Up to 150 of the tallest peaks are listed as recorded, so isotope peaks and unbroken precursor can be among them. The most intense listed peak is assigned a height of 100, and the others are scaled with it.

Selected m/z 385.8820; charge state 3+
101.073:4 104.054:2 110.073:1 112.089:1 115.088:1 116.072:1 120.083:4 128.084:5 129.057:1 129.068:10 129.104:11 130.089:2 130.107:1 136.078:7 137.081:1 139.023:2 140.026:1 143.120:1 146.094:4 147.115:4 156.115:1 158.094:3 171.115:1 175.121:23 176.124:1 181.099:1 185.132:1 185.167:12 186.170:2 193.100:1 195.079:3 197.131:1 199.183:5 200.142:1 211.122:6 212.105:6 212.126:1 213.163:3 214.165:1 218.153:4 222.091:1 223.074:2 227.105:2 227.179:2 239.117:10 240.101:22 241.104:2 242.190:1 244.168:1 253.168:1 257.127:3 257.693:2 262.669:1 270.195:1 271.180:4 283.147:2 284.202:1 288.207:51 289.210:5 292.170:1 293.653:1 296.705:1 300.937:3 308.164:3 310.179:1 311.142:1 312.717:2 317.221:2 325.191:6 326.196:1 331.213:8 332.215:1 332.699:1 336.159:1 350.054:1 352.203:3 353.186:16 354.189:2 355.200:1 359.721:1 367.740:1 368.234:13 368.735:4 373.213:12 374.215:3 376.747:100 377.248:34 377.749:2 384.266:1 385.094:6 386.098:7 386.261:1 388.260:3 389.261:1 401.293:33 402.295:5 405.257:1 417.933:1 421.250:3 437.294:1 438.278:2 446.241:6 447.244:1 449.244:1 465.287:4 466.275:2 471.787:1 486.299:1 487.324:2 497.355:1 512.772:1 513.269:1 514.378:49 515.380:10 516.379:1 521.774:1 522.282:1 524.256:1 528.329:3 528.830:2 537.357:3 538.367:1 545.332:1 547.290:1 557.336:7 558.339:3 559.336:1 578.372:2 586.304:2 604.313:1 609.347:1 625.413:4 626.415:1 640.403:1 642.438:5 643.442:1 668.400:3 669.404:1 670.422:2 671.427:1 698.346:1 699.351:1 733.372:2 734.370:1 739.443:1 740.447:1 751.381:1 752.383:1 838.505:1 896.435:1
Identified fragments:
- y1, 175.121
- y3, 331.213
- y4, 446.241
- y5, 547.290
- y6, 604.313
- y7, 751.381
- y9²⁺, 521.774
- b2, 242.190
- b3, 405.257
- b5, 609.347
- y1-NH3, 158.094
- y6-H2O, 586.304
- y6-H2O²⁺, 293.653
- y7-H2O, 733.372
- y8-H2O, 896.435
- y9-H2O²⁺, 512.772
- imm(R-NH3), 112.089
- imm(F), 120.083
- imm(Y), 136.078
- imm(Y) 13C, 137.081
- y1 13C, 176.124
- y3 13C, 332.215
- y4 13C, 447.244
- y9-H2O²⁺ 13C, 513.269
- y7-H2O 13C, 734.370
- y7 13C, 752.383
Interpretation: LKYFGTDGVR
Reliability: fairly high, 90%
Modified residues: none
Elemental formula: C53H82N14O15
Theoretical neutral mass: 1154.6084 Da
Bonds covered: 8 of 9
Precursor neutral mass: 1154.624 Da
Residues whose order the peaks leave open: G8-V9
Likely co-fragmented peptide: VLRPAMVAVAK (3+, m/z 385.58): y1 147.115, b2 213.163, y2 218.153, y3 317.221, y4 388.260, b5 537.357, b6 668.400, b8 838.505

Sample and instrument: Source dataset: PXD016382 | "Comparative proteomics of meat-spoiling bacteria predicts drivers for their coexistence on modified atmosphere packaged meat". Conditions of this sample: material: bacterial cells; medium: meat simulation medium; time: exponential growth phase. The proteins had been digested by trypsin. Note that the data were acquired on Q Exactive HF-X with HCD fragmentation.